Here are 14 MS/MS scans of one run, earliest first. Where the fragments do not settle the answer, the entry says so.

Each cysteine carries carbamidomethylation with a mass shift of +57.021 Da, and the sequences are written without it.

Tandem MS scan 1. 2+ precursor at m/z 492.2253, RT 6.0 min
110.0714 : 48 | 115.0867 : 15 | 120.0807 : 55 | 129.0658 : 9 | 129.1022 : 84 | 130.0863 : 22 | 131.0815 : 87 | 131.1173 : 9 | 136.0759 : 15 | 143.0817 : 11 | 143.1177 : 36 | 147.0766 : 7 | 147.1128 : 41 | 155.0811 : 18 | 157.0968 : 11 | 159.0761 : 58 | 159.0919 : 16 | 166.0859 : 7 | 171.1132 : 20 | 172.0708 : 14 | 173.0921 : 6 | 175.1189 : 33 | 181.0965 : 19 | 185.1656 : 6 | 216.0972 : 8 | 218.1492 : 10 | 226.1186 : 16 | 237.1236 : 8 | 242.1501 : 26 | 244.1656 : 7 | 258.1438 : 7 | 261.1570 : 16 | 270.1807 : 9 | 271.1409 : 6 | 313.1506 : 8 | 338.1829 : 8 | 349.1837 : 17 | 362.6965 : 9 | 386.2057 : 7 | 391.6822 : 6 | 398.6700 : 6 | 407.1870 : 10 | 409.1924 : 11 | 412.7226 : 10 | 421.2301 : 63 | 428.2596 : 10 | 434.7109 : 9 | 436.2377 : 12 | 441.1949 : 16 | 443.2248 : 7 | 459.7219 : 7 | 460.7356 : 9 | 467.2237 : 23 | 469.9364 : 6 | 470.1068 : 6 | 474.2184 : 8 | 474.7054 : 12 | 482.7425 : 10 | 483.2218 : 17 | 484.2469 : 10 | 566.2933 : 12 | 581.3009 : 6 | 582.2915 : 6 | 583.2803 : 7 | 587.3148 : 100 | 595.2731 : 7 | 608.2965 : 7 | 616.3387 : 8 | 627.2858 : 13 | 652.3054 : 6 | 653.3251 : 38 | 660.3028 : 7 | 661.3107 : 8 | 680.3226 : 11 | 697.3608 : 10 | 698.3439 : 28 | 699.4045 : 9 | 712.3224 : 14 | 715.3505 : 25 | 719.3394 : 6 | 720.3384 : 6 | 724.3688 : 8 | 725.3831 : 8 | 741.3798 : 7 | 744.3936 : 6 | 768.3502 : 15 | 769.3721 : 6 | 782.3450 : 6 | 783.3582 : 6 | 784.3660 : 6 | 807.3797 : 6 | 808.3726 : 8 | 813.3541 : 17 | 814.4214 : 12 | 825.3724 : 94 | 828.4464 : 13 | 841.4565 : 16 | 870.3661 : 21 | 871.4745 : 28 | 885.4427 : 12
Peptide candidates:
#1 SAGDSVYER	95%
Peaks accounted for:
  131.0815 a2
  136.0759 Imm-Y
  159.0761 b2
  175.1189 y1
  216.0972 b3
  467.2237 y3
  483.2218 p-H2O++
  566.2933 y4
  653.3251 y5
  768.3502 y6
  825.3724 y7

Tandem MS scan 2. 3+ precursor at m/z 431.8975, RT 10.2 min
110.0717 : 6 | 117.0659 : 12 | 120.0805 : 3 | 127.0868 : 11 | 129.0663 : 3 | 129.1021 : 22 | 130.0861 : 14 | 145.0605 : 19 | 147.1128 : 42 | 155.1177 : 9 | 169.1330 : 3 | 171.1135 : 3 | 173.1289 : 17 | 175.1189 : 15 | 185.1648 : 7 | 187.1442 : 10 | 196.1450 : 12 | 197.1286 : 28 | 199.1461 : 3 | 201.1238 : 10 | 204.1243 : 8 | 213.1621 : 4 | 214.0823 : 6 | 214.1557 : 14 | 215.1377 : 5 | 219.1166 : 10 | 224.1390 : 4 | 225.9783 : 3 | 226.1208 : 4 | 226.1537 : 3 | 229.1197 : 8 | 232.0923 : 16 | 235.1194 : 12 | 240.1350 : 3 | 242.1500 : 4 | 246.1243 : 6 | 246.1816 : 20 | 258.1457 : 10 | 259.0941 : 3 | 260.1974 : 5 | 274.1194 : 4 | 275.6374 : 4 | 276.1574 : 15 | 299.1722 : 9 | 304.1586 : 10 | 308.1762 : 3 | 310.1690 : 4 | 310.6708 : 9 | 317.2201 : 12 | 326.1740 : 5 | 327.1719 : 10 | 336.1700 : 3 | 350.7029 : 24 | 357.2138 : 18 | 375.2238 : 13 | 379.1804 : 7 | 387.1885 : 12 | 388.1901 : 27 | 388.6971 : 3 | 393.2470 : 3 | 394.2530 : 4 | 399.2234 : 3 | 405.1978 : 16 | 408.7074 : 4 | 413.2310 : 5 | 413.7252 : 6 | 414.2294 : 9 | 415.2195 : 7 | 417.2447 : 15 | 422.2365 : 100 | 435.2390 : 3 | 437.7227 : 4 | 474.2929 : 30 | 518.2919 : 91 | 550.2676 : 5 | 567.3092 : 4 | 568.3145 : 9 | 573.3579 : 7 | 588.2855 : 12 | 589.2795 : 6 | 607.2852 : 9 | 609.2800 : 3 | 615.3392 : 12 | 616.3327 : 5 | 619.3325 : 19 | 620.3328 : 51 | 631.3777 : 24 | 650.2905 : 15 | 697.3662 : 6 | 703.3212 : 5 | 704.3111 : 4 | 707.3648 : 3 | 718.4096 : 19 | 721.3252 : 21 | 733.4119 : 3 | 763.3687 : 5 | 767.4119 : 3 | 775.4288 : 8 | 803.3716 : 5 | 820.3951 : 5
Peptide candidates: none found
A peptide near this m/z would explain some peaks: SGSITIER/2 at m/z 431.74, with b2 145.0605, y1 175.1189, b3 232.0923, y3 417.2447, y4 518.2919, y5 631.3777, y6 718.4096, y7 775.4288

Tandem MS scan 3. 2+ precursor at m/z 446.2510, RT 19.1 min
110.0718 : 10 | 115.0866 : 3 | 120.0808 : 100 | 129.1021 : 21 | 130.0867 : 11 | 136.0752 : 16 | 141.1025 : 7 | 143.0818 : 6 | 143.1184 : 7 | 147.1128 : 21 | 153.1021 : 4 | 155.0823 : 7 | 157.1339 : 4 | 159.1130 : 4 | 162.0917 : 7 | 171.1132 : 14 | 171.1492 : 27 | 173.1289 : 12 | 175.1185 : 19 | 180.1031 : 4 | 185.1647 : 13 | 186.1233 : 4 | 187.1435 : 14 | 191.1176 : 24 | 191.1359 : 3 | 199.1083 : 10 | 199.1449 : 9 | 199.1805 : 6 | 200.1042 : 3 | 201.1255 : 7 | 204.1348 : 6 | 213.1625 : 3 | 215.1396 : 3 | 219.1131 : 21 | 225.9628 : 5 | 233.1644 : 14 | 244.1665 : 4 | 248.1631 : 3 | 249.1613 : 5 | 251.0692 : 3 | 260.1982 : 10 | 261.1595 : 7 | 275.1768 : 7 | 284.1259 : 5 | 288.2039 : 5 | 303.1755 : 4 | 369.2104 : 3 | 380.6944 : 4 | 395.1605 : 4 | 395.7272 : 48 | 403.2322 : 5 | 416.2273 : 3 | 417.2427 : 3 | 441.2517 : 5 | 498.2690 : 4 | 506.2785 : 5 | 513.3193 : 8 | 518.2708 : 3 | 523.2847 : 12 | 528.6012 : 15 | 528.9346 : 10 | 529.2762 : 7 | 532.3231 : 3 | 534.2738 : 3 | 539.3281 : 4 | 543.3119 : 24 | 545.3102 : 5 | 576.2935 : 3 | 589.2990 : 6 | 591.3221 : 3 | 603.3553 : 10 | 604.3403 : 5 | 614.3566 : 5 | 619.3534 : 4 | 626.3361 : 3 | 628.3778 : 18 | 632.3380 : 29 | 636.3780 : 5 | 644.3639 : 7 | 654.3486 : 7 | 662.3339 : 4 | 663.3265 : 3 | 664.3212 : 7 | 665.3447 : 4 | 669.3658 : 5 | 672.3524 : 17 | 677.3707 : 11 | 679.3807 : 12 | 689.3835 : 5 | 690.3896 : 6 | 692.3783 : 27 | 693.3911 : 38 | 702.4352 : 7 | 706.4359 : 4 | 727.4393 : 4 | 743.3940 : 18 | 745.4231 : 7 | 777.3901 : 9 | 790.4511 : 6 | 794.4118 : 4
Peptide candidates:
#1 TPGIFQTK	85%
Peaks accounted for:
  120.0808 Imm-F
  129.1021 y1-H2O
  130.0867 y1-NH3
  147.1128 y1
  171.1132 a2
  199.1083 b2
  248.1631 y2
  369.2104 b4
  395.7272 y7++
  498.2690 b5-H2O
  523.2847 y4
  619.3534 y5-NH3
  626.3361 b6-H2O
  636.3780 y5
  693.3911 y6
  790.4511 y7

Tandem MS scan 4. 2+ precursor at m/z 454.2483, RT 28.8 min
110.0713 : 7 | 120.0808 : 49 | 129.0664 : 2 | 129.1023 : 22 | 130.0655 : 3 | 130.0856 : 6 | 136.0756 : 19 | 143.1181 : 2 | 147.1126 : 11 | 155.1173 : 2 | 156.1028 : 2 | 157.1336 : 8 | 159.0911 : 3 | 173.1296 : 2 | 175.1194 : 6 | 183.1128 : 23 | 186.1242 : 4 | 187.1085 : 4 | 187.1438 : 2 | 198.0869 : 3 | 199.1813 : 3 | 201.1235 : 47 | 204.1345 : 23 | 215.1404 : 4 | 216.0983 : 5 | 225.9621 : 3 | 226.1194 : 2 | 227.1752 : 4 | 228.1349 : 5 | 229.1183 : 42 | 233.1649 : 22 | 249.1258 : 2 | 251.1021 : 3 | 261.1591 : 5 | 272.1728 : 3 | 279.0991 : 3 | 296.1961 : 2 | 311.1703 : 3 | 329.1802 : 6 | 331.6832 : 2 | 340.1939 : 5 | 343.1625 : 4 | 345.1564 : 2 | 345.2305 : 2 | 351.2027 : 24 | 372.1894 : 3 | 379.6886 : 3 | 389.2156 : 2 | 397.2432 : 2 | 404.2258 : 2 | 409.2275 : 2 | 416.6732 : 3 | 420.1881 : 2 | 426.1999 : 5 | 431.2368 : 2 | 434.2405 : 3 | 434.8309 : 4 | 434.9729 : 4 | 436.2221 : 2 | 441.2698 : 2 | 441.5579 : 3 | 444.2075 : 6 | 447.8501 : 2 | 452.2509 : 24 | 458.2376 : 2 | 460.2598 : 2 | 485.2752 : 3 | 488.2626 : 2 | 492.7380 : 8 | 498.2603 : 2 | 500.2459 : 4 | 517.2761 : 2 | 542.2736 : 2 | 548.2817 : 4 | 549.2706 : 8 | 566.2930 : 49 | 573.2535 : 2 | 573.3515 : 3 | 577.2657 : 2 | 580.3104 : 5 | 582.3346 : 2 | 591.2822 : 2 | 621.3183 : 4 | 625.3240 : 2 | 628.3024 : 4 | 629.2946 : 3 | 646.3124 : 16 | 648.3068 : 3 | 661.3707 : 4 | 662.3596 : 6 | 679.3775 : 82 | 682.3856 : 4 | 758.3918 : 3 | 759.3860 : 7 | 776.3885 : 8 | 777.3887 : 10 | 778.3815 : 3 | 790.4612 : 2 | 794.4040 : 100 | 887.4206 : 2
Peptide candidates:
#1 LDINTFGK	98%
Peaks accounted for:
  120.0808 Imm-F
  129.1023 y1-H2O
  130.0856 y1-NH3
  147.1126 y1
  186.1242 y2-H2O
  187.1085 y2-NH3
  198.0869 internal NT-H2O
  201.1235 a2
  204.1345 y2
  216.0983 internal NT
  228.1349 internal IN
  229.1183 b2
  249.1258 internal TF
  311.1703 internal INT-H2O
  329.1802 internal INT
  331.6832 y6-NH3++
  340.1939 y6++
  343.1625 internal DIN
  351.2027 y3
  420.1881 internal NTFG
  434.2405 y4-H2O
  444.2075 internal DINT
  452.2509 y4
  548.2817 y5-H2O
  549.2706 y5-NH3
  566.2930 y5
  661.3707 y6-H2O
  679.3775 y6
  776.3885 y7-H2O
  794.4040 y7

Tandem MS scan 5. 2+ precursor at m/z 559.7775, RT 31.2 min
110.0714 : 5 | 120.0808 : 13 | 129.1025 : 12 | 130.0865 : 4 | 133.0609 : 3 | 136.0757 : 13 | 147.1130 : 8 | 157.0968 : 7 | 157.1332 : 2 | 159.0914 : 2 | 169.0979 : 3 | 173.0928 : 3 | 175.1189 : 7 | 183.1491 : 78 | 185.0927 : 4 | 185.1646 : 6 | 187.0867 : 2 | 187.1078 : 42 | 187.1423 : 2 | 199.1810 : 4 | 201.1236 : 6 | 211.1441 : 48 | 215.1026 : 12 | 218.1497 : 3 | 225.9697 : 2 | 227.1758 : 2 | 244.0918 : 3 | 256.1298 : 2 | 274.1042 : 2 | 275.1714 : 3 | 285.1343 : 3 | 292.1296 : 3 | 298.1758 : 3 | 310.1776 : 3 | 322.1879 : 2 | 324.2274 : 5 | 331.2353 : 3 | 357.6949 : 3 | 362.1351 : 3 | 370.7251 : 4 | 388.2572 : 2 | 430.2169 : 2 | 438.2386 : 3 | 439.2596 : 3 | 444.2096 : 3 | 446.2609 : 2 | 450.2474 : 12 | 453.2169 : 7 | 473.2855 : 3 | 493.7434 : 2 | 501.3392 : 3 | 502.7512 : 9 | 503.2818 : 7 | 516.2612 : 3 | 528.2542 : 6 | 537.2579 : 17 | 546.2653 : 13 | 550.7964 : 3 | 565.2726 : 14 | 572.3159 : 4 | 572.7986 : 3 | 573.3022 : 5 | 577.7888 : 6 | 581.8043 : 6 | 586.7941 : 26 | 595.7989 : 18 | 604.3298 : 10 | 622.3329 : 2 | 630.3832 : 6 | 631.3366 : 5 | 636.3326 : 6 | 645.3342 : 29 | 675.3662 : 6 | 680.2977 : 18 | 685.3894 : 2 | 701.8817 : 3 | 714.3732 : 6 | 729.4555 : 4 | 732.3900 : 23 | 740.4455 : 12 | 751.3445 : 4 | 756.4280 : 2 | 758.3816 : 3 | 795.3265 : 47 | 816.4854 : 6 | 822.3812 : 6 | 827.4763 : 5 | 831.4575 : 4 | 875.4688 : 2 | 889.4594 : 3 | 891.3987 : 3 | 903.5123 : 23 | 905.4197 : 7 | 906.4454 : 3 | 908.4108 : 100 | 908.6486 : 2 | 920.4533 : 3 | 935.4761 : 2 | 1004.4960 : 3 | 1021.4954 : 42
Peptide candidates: none found
A peptide near this m/z would explain some peaks: EEAQRPGHVSVVIVGATGDLAK/4 at m/z 559.05, with y1 147.1130, y2 218.1497, y3 331.2353, y4 446.2609, y5 503.2818, y6 604.3298, y7 675.3662, y8 732.3900, y9 831.4575, b8 905.4197, b9 1004.4960

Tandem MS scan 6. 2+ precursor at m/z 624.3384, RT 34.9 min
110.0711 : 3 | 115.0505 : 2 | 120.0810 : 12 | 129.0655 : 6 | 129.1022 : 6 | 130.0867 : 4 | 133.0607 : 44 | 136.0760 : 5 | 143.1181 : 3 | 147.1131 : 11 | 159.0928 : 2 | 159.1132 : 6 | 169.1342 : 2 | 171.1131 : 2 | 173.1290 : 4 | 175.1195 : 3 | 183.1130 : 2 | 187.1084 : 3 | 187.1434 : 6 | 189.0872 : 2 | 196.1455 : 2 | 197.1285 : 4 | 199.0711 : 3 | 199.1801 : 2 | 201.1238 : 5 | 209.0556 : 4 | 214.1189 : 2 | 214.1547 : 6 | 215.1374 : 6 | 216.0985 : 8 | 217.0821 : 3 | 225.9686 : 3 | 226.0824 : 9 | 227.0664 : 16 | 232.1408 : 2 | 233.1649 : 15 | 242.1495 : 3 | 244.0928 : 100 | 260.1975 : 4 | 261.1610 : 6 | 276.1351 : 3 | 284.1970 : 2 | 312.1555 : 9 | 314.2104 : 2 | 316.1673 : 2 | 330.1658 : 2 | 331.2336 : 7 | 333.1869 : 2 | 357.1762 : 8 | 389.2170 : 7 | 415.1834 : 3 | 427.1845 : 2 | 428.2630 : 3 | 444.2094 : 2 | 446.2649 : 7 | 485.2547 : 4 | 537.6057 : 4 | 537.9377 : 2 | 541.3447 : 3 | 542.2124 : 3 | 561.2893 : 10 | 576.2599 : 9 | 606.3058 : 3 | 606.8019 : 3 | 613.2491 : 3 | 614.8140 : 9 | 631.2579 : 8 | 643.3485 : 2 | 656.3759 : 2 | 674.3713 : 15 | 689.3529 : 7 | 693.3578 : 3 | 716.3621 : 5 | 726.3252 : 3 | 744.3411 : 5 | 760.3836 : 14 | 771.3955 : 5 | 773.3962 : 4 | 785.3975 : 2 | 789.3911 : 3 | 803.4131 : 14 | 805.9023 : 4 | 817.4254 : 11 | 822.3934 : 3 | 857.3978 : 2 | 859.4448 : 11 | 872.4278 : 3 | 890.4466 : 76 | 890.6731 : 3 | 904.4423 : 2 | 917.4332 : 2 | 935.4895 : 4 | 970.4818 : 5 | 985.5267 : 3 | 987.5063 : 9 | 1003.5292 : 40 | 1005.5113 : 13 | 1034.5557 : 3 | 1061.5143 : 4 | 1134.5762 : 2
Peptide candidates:
#1 IFQVAIGGEGEK	95%
Peaks accounted for:
  120.0810 Imm-F
  129.1022 y1-H2O
  130.0867 y1-NH3
  147.1131 y1
  233.1649 a2
  261.1610 b2
  389.2170 b3
  444.2094 y4-H2O
  485.2547 y10-H2O++
  576.2599 y6
  689.3529 y7
  760.3836 y8
  859.4448 y9
  970.4818 y10-NH3
  987.5063 y10
  1134.5762 y11
Probably co-isolated: DQISEIDDAIK/2 at m/z 623.81, with b2 244.0928, y2 260.1975, y3 331.2336, b3 357.1762, y5 561.2893, y6 674.3713, y7 803.4131, y8 890.4466, y9 1003.5292

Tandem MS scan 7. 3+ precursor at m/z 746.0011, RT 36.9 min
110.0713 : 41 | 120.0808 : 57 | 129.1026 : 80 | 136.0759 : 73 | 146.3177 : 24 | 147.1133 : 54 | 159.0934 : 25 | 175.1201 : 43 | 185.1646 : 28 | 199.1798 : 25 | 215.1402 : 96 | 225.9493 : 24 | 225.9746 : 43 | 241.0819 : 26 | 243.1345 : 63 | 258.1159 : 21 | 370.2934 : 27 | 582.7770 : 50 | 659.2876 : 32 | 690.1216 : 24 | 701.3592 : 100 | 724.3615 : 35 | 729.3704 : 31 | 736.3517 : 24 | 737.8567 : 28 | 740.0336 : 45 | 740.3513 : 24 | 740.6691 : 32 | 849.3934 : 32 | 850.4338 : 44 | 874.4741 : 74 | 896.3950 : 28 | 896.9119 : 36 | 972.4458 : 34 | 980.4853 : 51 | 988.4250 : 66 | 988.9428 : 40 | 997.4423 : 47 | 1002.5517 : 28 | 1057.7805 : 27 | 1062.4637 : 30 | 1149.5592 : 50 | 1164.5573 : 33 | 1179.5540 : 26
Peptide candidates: no confident match

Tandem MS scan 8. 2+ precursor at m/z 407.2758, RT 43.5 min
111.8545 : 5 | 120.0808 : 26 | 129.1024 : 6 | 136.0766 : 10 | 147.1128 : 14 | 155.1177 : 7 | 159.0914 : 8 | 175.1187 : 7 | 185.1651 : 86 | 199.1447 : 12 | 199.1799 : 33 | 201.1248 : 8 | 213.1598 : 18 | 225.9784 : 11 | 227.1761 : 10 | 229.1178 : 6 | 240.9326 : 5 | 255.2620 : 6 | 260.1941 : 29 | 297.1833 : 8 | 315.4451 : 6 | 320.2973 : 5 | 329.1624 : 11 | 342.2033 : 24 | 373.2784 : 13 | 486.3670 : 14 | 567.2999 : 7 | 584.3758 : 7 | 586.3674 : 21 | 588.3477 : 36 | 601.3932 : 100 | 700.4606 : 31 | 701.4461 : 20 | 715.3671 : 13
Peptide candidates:
#1 LVDLLIK	90%
Peaks accounted for:
  129.1024 y1-H2O
  147.1128 y1
  185.1651 a2
  199.1799 internal LL-CO
  201.1248 internal DL-CO
  213.1598 b2
  227.1761 internal LL
  229.1178 internal DL
  260.1941 y2
  342.2033 internal DLL
  373.2784 y3
  486.3670 y4
  601.3932 y5
  700.4606 y6

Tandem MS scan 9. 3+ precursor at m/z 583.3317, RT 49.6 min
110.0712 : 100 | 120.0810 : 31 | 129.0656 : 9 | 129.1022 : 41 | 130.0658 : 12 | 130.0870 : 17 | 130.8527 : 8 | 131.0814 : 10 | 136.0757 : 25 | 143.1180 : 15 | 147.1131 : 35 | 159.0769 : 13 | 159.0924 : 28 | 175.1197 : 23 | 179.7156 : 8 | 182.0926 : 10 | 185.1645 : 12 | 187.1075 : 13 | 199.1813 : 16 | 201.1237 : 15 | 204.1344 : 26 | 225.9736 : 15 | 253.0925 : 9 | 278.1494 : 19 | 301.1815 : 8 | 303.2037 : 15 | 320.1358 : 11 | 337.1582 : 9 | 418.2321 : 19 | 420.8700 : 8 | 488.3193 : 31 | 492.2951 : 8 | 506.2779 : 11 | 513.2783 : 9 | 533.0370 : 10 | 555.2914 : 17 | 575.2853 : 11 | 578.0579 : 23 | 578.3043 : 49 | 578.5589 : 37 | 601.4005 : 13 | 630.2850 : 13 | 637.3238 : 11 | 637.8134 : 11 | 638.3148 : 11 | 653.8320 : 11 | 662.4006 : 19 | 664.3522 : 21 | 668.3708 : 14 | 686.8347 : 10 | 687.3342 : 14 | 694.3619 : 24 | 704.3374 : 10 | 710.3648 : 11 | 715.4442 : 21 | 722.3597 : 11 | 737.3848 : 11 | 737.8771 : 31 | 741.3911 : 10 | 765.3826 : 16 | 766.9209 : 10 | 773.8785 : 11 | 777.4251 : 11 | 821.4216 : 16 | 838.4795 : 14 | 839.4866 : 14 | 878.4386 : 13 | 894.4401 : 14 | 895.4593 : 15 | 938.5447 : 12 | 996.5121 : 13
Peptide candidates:
#1 GALHLAVDQQNLSLLR	95%
Peaks accounted for:
  110.0712 Imm-H
  129.0656 b2
  175.1197 y1
  488.3193 y4
  492.2951 b5
  601.4005 y5
  662.4006 b7
  715.4442 y6
  777.4251 b8
Probably co-isolated: QAHPDKEWFHLVGLIHDVGK/4 at m/z 582.31, with y1 147.1131, y2 204.1344, y3 303.2037, y4 418.2321, y5 555.2914, y6 668.3708, y8 838.4795

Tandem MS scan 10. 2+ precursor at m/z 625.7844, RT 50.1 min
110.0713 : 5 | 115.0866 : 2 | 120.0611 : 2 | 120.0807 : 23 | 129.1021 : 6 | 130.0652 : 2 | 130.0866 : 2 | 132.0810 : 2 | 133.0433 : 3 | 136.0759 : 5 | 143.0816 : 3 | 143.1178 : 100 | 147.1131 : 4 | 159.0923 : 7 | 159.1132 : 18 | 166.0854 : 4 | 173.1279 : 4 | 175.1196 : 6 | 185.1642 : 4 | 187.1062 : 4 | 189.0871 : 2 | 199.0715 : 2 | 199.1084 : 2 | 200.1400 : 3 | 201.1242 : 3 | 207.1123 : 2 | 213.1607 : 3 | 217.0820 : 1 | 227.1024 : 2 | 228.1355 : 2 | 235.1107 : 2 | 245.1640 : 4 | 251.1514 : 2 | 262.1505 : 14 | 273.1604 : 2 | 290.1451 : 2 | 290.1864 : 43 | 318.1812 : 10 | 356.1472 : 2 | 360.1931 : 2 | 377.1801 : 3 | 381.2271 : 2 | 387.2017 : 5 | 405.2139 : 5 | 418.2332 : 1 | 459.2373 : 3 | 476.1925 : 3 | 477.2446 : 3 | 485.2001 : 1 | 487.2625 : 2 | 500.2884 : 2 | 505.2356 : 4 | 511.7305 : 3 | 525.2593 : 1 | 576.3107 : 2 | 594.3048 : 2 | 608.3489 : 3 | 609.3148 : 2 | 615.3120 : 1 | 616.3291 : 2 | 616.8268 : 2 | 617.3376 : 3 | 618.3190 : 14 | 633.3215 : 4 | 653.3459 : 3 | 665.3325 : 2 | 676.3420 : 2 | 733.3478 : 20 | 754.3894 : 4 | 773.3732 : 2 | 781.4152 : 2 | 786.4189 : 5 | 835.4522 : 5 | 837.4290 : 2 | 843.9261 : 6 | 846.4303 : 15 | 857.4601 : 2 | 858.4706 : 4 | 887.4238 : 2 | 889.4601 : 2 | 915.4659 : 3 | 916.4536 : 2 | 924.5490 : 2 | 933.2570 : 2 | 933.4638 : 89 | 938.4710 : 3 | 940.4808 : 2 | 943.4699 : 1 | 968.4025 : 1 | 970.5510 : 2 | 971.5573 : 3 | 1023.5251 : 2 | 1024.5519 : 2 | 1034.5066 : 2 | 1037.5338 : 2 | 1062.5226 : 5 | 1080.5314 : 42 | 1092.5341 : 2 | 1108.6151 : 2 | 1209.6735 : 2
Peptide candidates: unknown

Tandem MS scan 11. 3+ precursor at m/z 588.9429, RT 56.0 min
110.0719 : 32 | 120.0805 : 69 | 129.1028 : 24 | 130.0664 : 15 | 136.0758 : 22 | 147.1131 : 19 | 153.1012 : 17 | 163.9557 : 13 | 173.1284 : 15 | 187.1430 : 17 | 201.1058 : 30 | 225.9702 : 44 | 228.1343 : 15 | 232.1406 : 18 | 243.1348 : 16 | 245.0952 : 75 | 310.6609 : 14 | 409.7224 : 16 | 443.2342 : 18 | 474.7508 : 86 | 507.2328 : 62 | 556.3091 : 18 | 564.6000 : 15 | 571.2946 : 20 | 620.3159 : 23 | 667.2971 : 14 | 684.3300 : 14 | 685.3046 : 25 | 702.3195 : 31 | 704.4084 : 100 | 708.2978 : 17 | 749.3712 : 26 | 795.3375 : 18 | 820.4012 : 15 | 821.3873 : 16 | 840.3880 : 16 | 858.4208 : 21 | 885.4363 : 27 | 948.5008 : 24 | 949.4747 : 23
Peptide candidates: not identified

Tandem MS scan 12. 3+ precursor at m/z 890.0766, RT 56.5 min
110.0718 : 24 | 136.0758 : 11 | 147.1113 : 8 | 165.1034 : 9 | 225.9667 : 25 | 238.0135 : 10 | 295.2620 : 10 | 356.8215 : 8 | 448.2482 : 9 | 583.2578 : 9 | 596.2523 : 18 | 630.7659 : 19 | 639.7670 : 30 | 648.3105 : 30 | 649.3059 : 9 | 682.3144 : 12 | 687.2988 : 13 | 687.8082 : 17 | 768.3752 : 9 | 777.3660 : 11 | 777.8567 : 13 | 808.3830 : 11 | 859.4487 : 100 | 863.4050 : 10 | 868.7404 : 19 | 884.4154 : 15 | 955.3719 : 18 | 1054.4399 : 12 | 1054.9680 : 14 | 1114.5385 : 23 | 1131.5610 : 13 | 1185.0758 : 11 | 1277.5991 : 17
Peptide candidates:
#1 (-17.03)-QAWGNHYDVHSLYGYSM(+15.99)VLATEK	90%
Peaks accounted for:
  110.0718 Imm-H
  136.0758 Imm-Y
  147.1113 y1
  448.2482 y4
  596.2523 b10++
  630.7659 b11-H2O++
  639.7670 b11++
  687.2988 b12-H2O++
  687.8082 b12-NH3++
  777.8567 b13++
  868.7404 p-CH4SO+++
  884.4154 p-NH3+++
  955.3719 b8
  1054.4399 b9
  1114.5385 y10
  1277.5991 y11

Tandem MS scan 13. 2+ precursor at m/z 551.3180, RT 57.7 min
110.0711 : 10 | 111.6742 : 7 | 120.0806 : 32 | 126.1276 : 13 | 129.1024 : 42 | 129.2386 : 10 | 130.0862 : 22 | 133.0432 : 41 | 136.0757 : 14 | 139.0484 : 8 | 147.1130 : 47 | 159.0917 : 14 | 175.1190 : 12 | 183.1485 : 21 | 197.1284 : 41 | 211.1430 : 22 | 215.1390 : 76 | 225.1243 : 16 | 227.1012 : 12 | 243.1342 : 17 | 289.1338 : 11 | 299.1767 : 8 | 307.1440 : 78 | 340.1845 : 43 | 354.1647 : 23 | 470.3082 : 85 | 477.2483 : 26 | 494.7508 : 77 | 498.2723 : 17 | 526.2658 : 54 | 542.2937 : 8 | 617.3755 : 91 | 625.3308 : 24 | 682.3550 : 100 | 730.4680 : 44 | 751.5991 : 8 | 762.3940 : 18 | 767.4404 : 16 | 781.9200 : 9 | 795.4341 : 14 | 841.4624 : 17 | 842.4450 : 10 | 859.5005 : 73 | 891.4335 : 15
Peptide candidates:
#1 EIEIFPVVR	90%
Peaks accounted for:
  120.0806 Imm-F
  175.1190 y1
  215.1390 a2
  225.1243 b2-H2O
  243.1342 b2
  354.1647 b3-H2O
  470.3082 y4
  617.3755 y5
  730.4680 y6
  859.5005 y7

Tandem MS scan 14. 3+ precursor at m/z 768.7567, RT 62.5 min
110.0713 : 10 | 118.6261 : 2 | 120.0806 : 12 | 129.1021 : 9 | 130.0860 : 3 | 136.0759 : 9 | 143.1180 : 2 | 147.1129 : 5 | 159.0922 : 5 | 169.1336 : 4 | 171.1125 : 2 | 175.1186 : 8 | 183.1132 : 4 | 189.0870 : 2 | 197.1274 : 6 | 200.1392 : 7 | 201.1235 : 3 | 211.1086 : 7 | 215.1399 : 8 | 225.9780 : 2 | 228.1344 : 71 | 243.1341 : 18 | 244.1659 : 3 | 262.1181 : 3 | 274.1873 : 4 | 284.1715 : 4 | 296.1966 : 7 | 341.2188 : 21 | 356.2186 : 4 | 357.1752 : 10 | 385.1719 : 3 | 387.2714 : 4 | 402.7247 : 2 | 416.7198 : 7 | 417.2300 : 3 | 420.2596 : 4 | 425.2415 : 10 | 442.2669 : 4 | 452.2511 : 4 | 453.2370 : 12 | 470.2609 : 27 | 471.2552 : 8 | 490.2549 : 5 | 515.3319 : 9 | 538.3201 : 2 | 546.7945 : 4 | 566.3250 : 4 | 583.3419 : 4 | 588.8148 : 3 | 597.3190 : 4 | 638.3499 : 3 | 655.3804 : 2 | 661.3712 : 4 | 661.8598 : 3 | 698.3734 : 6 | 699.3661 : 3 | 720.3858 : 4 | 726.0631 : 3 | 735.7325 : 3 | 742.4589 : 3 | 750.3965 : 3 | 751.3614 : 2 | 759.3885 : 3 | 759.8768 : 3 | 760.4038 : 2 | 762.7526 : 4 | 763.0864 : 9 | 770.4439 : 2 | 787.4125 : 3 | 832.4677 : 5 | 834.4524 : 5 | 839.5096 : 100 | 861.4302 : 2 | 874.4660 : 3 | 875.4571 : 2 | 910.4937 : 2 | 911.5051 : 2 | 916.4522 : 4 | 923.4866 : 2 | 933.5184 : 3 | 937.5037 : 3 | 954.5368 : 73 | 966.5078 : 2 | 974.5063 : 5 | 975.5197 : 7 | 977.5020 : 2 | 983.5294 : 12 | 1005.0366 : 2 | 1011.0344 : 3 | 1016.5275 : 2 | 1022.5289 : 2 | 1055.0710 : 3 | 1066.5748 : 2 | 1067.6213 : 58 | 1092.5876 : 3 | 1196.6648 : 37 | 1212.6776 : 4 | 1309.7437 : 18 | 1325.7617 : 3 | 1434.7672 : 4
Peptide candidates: none found

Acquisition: This one is from Scophthalmus maximus. Recorded for this sample: material: liver lipid droplets; time: 48 hours post-injection; treatment: PBS injection (control). Cleaved with trypsin. Instrument used: Q Exactive HF. Fragmentation used: HCD.